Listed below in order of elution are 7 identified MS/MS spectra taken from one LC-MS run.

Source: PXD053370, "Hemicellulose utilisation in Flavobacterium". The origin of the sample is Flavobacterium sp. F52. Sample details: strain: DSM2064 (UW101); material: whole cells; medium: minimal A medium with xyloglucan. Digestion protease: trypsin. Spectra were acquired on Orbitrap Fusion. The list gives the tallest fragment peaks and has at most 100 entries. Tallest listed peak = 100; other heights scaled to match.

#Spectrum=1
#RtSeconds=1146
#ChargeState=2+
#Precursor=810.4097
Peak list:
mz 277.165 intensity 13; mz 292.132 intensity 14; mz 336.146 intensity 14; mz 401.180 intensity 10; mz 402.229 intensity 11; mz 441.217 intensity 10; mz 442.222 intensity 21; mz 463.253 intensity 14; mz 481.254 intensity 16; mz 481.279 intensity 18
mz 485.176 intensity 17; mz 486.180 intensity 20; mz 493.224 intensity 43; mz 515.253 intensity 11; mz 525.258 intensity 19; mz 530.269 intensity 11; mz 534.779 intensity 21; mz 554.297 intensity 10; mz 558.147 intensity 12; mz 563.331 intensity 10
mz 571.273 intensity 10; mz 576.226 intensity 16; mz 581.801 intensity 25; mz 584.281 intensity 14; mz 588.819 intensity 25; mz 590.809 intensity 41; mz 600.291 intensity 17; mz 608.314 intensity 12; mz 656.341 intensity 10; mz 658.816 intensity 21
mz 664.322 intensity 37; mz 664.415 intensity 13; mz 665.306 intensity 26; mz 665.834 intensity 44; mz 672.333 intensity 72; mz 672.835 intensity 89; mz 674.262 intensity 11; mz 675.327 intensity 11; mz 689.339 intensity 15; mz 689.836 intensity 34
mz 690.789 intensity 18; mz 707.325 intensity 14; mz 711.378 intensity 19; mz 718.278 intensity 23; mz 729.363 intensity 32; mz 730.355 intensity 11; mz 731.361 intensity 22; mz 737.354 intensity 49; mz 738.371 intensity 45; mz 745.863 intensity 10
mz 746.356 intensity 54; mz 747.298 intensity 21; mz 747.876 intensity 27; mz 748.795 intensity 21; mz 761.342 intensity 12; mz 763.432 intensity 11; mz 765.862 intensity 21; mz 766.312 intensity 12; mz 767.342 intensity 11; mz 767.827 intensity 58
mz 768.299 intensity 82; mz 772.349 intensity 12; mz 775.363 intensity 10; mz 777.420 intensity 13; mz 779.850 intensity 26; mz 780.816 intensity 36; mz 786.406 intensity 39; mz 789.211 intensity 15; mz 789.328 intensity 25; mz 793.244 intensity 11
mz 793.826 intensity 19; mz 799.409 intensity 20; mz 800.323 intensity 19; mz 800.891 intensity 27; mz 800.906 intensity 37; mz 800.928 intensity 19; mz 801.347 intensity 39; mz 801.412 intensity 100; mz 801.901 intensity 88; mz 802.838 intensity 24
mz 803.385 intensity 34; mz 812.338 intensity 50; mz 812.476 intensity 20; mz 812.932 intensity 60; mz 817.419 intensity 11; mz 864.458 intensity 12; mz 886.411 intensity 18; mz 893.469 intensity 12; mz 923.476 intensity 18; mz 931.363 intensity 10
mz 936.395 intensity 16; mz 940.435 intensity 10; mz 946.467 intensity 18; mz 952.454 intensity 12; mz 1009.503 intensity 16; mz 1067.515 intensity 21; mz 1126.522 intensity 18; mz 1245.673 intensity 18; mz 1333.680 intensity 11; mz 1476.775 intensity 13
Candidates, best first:
1. YLYLSGHGPVRDDK: high, 90%
Theoretical neutral mass: 1618.8104 Da
Precursor mass error: -3.4 ppm
Residues whose order the peaks leave open: Y1-L2, S5-G6, G8-D13
Peak identities: 515.253 -> y4-H2O, 525.258 -> y10-H2O++, 581.801 -> y11-H2O++, 590.809 -> y11++, 672.333 -> y12++, 672.835 -> y12++ iso1, 711.378 -> y6-H2O, 737.354 -> b13++, 786.406 -> y7, 801.412 -> precursor-H2O++, 801.901 -> precursor-NH3++, 923.476 -> y8, 1067.515 -> y10

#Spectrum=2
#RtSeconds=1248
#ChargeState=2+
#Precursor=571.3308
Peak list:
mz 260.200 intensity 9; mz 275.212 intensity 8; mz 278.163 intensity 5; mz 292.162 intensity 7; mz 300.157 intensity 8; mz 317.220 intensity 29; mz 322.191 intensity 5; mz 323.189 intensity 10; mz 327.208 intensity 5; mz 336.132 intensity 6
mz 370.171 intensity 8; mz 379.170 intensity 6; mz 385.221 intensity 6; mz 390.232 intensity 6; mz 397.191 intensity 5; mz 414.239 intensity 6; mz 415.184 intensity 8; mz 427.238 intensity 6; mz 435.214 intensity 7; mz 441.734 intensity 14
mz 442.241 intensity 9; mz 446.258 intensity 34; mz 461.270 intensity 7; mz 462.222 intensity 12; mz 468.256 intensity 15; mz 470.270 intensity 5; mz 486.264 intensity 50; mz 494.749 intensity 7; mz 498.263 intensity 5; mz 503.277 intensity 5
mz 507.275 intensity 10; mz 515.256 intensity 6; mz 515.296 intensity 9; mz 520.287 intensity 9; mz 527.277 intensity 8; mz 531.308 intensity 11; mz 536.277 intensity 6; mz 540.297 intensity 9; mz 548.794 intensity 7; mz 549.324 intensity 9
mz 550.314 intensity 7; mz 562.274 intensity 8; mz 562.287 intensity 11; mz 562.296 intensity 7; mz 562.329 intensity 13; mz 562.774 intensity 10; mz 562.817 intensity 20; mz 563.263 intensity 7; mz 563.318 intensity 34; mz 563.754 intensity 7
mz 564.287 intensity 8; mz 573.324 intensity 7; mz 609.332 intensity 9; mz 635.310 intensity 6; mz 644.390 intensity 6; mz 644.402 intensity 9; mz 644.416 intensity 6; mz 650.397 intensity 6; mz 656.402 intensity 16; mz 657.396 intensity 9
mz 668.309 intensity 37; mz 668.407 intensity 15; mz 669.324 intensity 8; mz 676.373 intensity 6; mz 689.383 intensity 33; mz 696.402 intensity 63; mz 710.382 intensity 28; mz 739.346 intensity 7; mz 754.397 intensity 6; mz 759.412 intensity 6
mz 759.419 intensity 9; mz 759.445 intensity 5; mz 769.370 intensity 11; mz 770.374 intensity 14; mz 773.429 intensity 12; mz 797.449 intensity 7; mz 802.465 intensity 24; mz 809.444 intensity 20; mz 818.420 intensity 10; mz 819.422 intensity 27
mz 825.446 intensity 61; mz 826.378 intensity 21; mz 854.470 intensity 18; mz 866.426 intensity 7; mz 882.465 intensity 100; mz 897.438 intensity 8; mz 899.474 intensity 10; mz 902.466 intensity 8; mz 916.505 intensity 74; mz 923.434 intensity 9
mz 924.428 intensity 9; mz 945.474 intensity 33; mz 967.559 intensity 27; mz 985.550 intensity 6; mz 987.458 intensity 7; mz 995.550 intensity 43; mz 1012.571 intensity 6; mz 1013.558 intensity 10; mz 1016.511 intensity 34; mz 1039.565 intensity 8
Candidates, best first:
1. REVTPLEGLK: very high, 99%
Theoretical neutral mass: 1140.6503 Da
Precursor mass error: -2.8 ppm
Residues whose order the peaks leave open: E2-V3
Peak identities: 260.200 -> y2, 292.162 -> b5++, 317.220 -> y3, 385.221 -> b3, 441.734 -> b8++, 446.258 -> y4, 468.256 -> b4-H2O, 486.264 -> b4, 562.329 -> precursor-H2O++, 562.817 -> precursor-NH3++, 656.402 -> y6, 668.407 -> a6, 696.402 -> b6, 797.449 -> a7, 825.446 -> b7, 854.470 -> a8, 882.465 -> b8, 967.559 -> y9-H2O, 985.550 -> y9, 995.550 -> b9

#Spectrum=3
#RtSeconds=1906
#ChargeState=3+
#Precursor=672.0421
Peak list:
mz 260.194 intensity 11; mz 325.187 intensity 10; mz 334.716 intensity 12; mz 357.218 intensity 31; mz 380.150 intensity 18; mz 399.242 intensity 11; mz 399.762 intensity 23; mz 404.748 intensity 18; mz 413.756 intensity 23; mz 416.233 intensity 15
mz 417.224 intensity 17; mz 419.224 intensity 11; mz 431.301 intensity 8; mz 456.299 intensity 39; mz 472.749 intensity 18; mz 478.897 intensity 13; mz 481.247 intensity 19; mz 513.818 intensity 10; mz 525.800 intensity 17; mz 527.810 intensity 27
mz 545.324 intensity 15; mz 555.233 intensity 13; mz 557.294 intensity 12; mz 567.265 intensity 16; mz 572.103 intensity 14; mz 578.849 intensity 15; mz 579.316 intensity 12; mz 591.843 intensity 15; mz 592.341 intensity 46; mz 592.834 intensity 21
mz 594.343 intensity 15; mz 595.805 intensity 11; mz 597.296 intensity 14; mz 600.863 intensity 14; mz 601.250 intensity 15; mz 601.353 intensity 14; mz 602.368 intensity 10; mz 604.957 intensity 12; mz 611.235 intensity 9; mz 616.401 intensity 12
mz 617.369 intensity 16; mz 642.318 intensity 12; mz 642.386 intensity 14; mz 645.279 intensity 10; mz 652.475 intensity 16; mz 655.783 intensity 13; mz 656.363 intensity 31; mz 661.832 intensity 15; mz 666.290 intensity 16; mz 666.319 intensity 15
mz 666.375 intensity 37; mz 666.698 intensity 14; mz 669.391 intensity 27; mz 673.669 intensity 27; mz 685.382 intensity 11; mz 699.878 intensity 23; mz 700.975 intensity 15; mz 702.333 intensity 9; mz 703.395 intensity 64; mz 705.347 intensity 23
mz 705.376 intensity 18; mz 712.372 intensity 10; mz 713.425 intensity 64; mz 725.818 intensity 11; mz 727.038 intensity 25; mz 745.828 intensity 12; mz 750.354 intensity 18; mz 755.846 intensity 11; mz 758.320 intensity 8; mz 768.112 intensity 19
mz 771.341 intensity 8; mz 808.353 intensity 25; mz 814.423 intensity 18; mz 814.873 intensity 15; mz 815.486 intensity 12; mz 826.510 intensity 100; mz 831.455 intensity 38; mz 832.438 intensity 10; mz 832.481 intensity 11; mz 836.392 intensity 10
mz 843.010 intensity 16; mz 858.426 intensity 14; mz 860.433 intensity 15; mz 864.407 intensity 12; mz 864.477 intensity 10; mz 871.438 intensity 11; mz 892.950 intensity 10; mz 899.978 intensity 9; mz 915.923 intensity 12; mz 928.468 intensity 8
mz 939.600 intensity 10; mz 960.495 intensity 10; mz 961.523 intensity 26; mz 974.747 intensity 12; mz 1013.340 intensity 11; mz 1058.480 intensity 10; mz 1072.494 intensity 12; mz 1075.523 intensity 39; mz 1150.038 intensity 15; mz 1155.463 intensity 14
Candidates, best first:
1. KRLDTVLIDEQSADGLLK: very high, 99%
Theoretical neutral mass: 2013.1106 Da
Precursor mass error: -3.0 ppm
Residues whose order the peaks leave open: K1-V6, D14-L16, L17-K18
Peak identities: 260.194 -> y2, 357.218 -> b6++, 404.748 -> b7-H2O++, 413.756 -> b7++, 416.233 -> y8++, 527.810 -> b9++, 545.324 -> y5, 592.341 -> b10++, 656.363 -> b11++, 666.375 -> precursor-NH3+++, 685.382 -> y7-H2O, 699.878 -> b12++, 703.395 -> y7, 713.425 -> b6, 814.423 -> y8-NH3, 826.510 -> b7, 831.455 -> y8, 939.600 -> b8, 960.495 -> y9, 1058.480 -> y10-NH3, 1075.523 -> y10

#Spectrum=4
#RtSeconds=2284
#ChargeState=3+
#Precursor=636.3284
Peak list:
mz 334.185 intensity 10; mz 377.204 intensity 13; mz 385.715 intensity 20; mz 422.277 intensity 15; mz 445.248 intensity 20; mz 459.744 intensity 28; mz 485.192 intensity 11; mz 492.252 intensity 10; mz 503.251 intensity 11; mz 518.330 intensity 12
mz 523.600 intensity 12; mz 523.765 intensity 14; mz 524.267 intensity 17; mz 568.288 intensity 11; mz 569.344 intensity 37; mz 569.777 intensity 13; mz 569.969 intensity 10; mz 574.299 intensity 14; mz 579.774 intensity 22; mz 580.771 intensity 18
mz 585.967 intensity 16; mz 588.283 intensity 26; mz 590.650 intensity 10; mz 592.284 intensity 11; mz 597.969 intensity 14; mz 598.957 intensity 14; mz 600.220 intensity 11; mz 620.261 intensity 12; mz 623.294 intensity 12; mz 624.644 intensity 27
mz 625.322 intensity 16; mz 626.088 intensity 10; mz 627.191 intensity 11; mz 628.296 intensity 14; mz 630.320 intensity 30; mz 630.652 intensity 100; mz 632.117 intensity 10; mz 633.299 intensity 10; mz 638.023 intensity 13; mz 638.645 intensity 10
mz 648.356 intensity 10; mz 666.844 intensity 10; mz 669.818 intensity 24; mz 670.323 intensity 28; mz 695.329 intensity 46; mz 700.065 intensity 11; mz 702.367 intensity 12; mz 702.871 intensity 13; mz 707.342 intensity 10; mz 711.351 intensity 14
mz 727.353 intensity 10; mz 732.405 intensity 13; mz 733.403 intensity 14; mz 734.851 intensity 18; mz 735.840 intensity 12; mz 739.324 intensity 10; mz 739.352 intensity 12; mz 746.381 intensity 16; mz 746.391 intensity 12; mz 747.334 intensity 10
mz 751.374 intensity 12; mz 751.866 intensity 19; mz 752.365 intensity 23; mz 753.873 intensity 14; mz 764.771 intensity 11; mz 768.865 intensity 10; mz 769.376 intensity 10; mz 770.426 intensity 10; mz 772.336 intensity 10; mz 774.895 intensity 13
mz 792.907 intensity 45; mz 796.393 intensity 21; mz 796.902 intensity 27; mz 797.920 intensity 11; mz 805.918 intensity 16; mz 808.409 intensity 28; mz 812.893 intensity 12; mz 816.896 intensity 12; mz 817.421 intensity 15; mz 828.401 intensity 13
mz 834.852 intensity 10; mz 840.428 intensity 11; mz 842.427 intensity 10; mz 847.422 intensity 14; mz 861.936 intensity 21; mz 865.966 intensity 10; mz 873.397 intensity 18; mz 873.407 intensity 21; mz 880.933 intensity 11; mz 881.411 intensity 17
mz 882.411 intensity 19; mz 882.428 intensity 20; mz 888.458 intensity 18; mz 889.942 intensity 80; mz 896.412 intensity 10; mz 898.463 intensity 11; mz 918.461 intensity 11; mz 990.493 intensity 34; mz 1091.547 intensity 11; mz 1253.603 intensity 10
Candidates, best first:
1. KYIIHDFEEYFFKK: very high, 99%
Theoretical neutral mass: 1905.9665 Da
Precursor mass error: -1.7 ppm
Residues whose order the peaks leave open: H5-D6
Peak identities: 377.204 -> b6-NH3++, 385.715 -> b6++, 422.277 -> y3, 518.330 -> b4, 523.765 -> b8++, 524.267 -> b8++ iso1, 569.344 -> y4, 579.774 -> b9-NH3++, 588.283 -> b9++, 630.320 -> precursor-H2O+++, 630.652 -> precursor-NH3+++, 669.818 -> b10++, 670.323 -> b10++ iso1, 695.329 -> y10++, 732.405 -> y5, 734.851 -> b11-NH3++, 751.866 -> y11++, 752.365 -> y11++ iso1, 770.426 -> b6, 808.409 -> y12++, 816.896 -> b12++, 880.933 -> b13++, 889.942 -> y13++, 990.493 -> y7

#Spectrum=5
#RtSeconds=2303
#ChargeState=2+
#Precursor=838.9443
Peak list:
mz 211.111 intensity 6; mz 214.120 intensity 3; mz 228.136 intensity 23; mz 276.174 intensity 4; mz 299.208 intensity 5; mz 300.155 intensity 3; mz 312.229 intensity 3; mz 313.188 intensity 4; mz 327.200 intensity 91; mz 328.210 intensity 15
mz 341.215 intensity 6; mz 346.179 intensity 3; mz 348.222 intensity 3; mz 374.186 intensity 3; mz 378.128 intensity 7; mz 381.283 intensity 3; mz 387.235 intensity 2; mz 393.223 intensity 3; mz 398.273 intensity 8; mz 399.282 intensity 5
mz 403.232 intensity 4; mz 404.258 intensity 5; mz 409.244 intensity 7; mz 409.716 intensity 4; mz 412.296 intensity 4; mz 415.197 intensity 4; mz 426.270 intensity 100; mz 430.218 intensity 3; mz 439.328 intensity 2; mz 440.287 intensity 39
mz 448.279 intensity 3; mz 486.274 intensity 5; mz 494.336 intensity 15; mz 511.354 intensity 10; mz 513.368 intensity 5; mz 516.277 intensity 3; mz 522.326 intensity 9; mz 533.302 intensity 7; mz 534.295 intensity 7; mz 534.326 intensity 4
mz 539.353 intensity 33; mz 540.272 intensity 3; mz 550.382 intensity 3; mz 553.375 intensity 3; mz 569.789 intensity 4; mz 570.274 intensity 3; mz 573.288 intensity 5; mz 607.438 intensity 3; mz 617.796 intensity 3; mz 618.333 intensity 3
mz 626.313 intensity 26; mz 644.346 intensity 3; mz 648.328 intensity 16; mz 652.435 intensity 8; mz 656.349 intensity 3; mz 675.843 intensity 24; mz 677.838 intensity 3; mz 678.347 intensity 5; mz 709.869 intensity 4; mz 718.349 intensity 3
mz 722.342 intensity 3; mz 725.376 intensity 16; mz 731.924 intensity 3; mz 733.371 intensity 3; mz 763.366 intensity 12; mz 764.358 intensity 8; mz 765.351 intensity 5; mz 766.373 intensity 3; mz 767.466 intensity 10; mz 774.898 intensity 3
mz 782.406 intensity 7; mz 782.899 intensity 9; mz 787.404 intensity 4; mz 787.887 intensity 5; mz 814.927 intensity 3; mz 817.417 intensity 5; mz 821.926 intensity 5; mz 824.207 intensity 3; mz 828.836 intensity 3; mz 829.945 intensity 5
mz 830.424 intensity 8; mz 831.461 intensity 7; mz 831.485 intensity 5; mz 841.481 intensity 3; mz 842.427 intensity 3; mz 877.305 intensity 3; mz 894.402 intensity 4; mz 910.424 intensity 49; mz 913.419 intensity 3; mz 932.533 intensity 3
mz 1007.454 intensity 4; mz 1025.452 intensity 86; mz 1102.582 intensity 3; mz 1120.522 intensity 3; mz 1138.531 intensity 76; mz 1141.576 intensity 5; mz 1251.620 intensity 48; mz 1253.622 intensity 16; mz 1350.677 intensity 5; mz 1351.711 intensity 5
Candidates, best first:
1. LNVVILDFDDEKTR: very high, 99%
Theoretical neutral mass: 1675.8781 Da
Precursor mass error: -2.4 ppm
Residues whose order the peaks leave open: K12-R14
Peak identities: 211.111 -> b2-NH3, 214.120 -> NV internal, 228.136 -> b2, 299.208 -> a3, 312.229 -> VVI internal, 313.188 -> NVV internal, 327.200 -> b3, 378.128 -> DFD internal, 387.235 -> y3-NH3, 398.273 -> a4, 404.258 -> y3, 409.244 -> b4-NH3, 426.270 -> b4, 516.277 -> y4-NH3, 522.326 -> b5-NH3, 533.302 -> y4, 539.353 -> b5, 617.796 -> y10-NH3++, 626.313 -> y10++, 648.328 -> y5, 652.435 -> b6, 675.843 -> y11++, 725.376 -> y12++, 763.366 -> y6, 767.466 -> b7, 782.406 -> y13++, 829.945 -> precursor-H2O++, 830.424 -> precursor-NH3++, 910.424 -> y7, 1007.454 -> y8-H2O, 1025.452 -> y8, 1120.522 -> y9-H2O, 1138.531 -> y9, 1251.620 -> y10, 1350.677 -> y11

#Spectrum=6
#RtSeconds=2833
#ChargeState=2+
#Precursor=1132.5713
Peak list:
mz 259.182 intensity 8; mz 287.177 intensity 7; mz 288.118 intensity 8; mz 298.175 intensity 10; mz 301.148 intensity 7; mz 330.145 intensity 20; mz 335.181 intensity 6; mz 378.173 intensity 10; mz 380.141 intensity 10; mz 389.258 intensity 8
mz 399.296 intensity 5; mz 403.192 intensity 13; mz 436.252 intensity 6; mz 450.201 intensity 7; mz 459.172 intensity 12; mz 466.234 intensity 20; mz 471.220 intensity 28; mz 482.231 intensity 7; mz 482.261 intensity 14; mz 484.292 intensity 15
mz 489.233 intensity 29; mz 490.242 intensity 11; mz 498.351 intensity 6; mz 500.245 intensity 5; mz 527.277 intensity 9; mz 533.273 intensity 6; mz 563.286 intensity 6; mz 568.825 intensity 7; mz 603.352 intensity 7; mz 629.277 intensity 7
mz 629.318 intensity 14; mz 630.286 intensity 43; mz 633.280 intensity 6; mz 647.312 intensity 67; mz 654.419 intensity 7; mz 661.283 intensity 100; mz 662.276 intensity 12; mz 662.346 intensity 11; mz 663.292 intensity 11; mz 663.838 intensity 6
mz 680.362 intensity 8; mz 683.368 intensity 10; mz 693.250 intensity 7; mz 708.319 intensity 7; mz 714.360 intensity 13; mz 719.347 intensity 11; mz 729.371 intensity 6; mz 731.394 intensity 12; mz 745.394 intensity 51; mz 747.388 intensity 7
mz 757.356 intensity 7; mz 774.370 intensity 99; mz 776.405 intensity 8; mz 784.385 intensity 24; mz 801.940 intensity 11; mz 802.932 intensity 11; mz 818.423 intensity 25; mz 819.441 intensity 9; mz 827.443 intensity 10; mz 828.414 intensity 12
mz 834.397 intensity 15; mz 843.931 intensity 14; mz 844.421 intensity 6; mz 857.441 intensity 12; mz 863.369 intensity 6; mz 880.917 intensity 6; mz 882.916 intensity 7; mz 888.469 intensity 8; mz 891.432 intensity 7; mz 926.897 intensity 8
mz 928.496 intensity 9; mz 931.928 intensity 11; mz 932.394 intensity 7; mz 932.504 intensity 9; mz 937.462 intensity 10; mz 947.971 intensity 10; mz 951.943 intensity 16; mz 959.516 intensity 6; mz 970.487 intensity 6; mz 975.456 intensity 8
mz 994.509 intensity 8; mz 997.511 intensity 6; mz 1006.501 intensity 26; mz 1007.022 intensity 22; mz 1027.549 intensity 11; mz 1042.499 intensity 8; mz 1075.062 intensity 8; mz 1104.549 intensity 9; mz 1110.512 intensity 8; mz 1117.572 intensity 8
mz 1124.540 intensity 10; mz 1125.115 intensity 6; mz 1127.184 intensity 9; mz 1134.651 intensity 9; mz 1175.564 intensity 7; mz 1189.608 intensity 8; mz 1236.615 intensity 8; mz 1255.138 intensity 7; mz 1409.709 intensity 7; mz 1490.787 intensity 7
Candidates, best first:
1. NTGGVAFPITSQYTFTLNVSF: high, 90%
Theoretical neutral mass: 2263.1161 Da
Precursor mass error: +5.3 ppm
Residues whose order the peaks leave open: N1-G4, V5-A6, P8-I9, T10-Y13, T16-L17, N18-F21
Peak identities: 330.145 -> b4, 466.234 -> y4, 482.231 -> b6-H2O, 500.245 -> b6, 630.286 -> b7-NH3, 647.312 -> b7, 662.346 -> y6-H2O, 680.362 -> y6, 827.443 -> y7, 857.441 -> b9, 928.496 -> y8

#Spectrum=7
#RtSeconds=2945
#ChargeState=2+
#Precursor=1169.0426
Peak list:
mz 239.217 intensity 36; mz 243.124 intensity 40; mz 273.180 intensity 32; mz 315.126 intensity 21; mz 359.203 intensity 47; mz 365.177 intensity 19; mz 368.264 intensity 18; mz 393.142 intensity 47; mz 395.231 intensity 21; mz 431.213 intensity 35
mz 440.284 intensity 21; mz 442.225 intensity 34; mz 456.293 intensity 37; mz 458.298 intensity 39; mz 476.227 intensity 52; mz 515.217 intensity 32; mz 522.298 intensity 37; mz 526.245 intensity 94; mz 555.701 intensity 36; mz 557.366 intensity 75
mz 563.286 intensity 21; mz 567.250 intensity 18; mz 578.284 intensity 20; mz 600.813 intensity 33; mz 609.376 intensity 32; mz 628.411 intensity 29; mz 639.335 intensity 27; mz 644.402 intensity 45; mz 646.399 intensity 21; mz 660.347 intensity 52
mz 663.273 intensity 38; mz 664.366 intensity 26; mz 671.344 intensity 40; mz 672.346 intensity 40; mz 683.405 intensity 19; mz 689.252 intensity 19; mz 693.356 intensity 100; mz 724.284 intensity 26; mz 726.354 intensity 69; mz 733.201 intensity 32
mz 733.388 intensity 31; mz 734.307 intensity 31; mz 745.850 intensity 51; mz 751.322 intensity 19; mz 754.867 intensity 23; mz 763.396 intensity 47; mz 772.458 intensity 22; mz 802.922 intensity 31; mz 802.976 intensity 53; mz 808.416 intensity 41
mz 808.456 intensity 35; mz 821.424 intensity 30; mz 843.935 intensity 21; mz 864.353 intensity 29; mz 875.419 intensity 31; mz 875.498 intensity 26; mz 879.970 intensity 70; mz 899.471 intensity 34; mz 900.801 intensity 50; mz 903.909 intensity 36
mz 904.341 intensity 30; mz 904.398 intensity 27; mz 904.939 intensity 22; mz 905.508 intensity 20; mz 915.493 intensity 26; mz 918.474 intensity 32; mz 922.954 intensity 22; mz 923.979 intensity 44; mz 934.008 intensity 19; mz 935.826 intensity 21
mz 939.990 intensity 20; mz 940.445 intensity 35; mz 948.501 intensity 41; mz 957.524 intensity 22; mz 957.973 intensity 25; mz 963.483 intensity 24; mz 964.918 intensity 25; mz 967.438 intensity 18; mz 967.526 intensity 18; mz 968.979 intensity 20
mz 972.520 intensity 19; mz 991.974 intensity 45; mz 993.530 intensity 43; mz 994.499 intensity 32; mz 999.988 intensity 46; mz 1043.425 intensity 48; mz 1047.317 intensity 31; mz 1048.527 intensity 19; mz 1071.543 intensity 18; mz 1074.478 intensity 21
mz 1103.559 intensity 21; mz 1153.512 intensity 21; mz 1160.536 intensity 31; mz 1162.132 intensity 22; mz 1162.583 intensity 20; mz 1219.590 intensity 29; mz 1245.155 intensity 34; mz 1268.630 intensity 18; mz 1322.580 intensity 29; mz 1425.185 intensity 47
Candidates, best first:
1. ANFSNEAEVSANTIYSLYMGR: high, 90%
Theoretical neutral mass: 2336.0743 Da
Precursor mass error: -1.6 ppm
Residues whose order the peaks leave open: A1-E6, E8-N12, T13-Y15, Y18-R21
Peak identities: 526.245 -> y4, 639.335 -> y5, 663.273 -> b6, 726.354 -> y6, 734.307 -> b7, 1103.559 -> y9, 1160.536 -> precursor-NH3++
Likely interfering peptide: ATLYINSEFTQNPIVSVPTLK (2+, m/z 1168.13): 458.298 -> y4, 557.366 -> y5, 644.402 -> y6, 763.396 -> b7